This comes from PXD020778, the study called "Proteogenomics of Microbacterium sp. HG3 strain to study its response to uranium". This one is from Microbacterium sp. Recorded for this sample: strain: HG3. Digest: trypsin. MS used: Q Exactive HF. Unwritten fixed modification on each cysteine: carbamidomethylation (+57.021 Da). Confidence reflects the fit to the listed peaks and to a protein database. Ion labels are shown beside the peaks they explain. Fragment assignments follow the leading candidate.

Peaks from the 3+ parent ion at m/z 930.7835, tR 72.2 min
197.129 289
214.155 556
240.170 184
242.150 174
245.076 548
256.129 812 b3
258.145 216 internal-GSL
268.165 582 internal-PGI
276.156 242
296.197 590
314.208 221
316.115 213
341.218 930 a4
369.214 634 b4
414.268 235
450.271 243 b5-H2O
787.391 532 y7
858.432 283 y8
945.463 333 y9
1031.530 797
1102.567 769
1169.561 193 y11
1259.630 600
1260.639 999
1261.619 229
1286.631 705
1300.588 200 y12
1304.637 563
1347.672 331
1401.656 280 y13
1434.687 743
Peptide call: TPGIVYGDDGSLTITMSHSAPEDSLAR (prob. 90%)
Molecular formula: C118H188N32O44S
Error: +3.9 ppm
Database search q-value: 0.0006
Order taken from the database: T1-G3, V5-I14, S17-H18, P21-R27